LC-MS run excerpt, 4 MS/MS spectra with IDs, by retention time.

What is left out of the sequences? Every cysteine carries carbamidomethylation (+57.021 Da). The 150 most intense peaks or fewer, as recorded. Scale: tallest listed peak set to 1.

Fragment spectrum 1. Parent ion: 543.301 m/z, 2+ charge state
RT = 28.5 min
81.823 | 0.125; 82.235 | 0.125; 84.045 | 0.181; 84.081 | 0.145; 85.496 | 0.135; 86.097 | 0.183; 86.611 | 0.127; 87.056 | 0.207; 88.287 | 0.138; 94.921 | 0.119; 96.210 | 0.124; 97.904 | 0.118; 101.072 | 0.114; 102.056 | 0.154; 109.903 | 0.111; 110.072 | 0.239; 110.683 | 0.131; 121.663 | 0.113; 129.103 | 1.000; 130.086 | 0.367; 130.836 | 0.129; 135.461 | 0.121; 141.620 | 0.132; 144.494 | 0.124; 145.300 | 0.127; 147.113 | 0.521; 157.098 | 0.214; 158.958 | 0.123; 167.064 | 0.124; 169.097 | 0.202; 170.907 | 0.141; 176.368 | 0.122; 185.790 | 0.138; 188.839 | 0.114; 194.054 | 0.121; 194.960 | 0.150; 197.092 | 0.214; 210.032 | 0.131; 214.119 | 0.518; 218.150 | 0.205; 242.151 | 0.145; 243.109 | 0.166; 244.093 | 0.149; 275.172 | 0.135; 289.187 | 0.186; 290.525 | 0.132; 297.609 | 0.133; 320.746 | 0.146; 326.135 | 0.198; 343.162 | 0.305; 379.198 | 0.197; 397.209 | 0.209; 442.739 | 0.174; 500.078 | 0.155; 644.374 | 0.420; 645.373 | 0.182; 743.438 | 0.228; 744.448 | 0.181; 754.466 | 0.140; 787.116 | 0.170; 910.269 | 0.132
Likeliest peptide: VNEVNQLAAK
P(correct): 99%
Theoretical neutral mass: 1084.5877 Da | Measured neutral mass: 1084.587 Da
Matched peaks:
imm. E-H2O 84.045
imm. K-NH3 84.081
imm. L/I 86.097
imm. N 87.056
imm. Q 101.072
imm. E 102.056
y(1)-H2O 129.103
y(1)-NH3 130.086
y(1) 147.113
b(2)-NH3 197.092
b(2) 214.119
y(2) 218.150
y(3) 289.187
b(3)-NH3 326.135
b(3) 343.162
y(6) 644.374
y(6) iso1 645.373
y(7) 743.438
y(7) iso1 744.448

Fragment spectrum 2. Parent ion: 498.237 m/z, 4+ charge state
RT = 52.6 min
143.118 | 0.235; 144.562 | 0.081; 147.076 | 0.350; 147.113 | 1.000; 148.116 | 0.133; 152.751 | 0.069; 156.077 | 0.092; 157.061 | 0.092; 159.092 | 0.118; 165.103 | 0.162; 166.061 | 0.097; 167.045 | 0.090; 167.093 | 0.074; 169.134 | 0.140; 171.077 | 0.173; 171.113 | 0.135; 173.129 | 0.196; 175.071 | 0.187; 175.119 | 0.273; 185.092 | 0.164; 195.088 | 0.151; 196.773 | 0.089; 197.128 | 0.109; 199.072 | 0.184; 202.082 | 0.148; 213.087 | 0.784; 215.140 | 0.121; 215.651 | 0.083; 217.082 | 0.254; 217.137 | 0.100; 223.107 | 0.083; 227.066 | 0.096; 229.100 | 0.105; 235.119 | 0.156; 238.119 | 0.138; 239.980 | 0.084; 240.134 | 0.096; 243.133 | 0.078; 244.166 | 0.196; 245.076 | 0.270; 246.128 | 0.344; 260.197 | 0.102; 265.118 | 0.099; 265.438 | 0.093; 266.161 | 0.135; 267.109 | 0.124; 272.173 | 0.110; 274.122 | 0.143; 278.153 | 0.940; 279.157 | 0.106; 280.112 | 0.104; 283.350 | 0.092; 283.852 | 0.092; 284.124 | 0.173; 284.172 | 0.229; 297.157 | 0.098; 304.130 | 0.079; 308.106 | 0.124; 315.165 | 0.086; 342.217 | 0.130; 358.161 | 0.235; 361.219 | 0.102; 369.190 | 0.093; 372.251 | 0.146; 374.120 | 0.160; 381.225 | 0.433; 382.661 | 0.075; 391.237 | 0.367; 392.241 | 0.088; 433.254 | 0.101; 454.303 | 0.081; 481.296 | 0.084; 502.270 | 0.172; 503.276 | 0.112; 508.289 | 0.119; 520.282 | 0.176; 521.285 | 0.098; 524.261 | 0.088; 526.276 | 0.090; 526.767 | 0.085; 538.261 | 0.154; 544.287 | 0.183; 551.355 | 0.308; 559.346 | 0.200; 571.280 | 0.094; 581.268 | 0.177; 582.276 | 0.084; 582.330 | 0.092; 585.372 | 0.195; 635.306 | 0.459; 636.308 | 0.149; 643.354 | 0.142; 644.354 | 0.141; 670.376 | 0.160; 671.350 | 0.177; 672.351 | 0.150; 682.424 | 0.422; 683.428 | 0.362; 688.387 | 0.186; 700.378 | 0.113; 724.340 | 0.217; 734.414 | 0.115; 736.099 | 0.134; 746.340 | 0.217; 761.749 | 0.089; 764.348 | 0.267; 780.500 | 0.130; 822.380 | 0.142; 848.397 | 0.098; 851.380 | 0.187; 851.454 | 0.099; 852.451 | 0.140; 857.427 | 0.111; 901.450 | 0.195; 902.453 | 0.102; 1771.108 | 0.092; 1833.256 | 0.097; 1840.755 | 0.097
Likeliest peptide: NSLHEKFPDASEDELMK
P(correct): 99%
Theoretical neutral mass: 1988.9150 Da | Measured neutral mass: 1988.919 Da
Matched peaks:
y(1) 147.113
y(1) iso1 148.116
b(2) 202.082
y(2) 278.153
y(2) iso1 279.157
PDA internal 284.124
b(3)-H2O 297.157
b(3) 315.165
DEL internal 358.161
EDE internal 374.120
y(3) 391.237
y(3) iso1 392.241
y(4)-H2O 502.270
y(4)-H2O iso1 503.276
LHEK internal 508.289
y(4) 520.282
y(4) iso1 521.285
b(5) 581.268
b(5) iso1 582.276
y(5) 635.306
y(5) iso1 636.308
y(6)-H2O 746.340
y(6) 764.348
y(7) 851.380

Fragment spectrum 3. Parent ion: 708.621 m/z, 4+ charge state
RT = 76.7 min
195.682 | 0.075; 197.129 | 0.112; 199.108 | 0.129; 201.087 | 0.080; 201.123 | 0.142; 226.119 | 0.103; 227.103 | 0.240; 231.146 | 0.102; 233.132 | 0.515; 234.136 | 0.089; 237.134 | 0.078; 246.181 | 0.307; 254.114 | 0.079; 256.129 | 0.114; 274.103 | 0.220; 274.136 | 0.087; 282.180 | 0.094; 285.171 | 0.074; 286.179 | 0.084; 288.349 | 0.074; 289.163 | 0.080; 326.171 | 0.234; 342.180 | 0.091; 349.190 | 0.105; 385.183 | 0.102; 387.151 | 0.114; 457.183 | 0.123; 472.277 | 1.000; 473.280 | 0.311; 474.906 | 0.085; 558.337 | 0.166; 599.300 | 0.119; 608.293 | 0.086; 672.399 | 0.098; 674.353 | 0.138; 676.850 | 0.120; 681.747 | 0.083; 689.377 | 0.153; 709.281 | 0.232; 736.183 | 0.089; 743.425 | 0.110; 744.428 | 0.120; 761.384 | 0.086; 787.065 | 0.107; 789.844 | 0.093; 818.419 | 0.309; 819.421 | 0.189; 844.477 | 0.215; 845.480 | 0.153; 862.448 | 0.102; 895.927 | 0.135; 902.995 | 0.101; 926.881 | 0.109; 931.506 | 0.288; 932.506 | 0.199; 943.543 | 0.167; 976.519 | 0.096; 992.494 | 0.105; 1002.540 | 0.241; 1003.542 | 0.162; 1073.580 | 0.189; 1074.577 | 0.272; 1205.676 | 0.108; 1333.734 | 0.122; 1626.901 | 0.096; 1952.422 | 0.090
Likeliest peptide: M(+15.99)IGFDHPTIPVHHQYVVTATVPEVK
P(correct): 90%
Theoretical neutral mass: 2830.4476 Da | Measured neutral mass: 2830.455 Da
Matched peaks:
b(2)-CH4SO 197.129
a(2) 233.132
a(2) iso1 234.136
y(2) 246.181
y(5)²⁺ 286.179
VPE internal 326.171
GFDH internal 457.183
y(4) 472.277
y(4) iso1 473.280
PVHHQ internal 599.300
y(6) 672.399
y(7) 743.425
y(8) 844.477
y(8) iso1 845.480
y(9) 943.543
y(11) 1205.676
y(12) 1333.734

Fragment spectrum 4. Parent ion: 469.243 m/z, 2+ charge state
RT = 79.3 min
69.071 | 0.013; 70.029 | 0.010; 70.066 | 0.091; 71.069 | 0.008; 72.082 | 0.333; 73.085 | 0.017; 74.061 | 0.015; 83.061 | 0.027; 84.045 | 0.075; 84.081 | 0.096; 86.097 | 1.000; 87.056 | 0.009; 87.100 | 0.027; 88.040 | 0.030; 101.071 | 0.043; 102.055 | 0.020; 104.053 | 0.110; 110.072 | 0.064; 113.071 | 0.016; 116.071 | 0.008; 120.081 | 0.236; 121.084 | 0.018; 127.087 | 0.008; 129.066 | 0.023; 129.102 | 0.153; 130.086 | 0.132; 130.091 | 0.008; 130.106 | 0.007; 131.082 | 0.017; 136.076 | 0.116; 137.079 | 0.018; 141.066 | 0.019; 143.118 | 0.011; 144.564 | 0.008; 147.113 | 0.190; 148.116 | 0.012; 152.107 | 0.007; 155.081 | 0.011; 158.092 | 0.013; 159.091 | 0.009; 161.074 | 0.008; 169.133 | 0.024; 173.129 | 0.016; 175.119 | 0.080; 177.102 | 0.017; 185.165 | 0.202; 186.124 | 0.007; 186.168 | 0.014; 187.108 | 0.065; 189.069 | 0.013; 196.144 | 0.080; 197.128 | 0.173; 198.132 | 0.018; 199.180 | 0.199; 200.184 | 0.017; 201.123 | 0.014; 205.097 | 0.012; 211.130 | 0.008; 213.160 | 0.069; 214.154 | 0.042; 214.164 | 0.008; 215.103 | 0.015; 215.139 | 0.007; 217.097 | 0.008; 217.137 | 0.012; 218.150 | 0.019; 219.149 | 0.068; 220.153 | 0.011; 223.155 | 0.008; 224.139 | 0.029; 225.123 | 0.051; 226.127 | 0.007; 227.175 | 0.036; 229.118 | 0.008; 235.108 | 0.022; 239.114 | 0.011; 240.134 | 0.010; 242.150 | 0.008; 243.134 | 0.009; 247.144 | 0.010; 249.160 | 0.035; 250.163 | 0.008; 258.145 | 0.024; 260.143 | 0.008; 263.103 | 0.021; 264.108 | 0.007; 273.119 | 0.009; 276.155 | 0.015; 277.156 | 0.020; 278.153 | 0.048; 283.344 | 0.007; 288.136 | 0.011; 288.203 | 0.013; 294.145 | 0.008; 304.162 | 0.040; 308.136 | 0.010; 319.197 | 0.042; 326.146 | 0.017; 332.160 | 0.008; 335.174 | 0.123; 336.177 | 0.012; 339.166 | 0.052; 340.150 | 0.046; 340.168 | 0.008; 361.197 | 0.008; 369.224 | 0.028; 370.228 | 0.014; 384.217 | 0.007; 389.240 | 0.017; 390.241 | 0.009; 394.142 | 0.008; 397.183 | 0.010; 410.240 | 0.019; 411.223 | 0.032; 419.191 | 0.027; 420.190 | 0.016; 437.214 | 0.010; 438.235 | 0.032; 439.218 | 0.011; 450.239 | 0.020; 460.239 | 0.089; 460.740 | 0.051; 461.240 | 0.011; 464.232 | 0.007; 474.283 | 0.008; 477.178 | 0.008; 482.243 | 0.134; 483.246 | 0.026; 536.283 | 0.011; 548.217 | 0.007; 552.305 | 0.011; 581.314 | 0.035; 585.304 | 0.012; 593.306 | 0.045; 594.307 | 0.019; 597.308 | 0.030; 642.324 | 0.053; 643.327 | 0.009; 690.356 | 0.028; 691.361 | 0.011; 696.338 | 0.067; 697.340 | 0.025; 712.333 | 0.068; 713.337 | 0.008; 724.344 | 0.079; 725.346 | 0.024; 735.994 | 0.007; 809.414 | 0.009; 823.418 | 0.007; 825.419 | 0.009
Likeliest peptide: QLDVFGMK
P(correct): 99%
Theoretical neutral mass: 936.4739 Da | Measured neutral mass: 936.471 Da
Matched peaks:
imm. V 72.082
imm. V iso1 73.085
imm. Q-NH3 84.045
imm. K-NH3 84.081
imm. L/I 86.097
imm. L/I iso1 87.100
imm. D 88.040
a(1) 101.071
imm. M 104.053
imm. F 120.081
imm. F iso1 121.084
y(1)-H2O 129.102
y(1)-NH3 130.086
y(1)-H2O iso1 130.106
y(1) 147.113
y(1) iso1 148.116
GM-CO internal 161.074
FG-CO internal 177.102
DV-CO internal 187.108
GM internal 189.069
LD-CO internal 201.123
FG internal 205.097
a(2) 214.154
DV internal 215.103
VF-CO internal 219.149
VF-CO internal iso1 220.153
b(2)-H2O 224.139
b(2)-NH3 225.123
b(2)-NH3 iso1 226.127
LD internal 229.118
b(2) 242.150
VF internal 247.144
y(2)-H2O 260.143
y(2) 278.153
y(3) 335.174
y(3) iso1 336.177
b(3)-H2O 339.166
b(3)-NH3 340.150
b(3)-H2O iso1 340.168
DVFG internal 419.191
b(4)-H2O 438.235
b(4)-NH3 439.218
prec-H2O²⁺ 460.239
prec-H2O²⁺ iso1 460.740
prec-H2O²⁺ iso2 461.240
y(4)-H2O 464.232
y(4) 482.243
y(4) iso1 483.246
y(5) 581.314
b(5)-H2O 585.304
b(6)-H2O 642.324
b(6)-H2O iso1 643.327
y(6) 696.338
y(6) iso1 697.340

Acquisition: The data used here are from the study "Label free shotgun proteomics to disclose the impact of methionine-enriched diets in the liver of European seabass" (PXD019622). This sample is of Dicentrarchus labrax origin. The sample: material: liver; time: 85 days of feeding. The proteins were cleaved with trypsin. The instrument used was Q Exactive.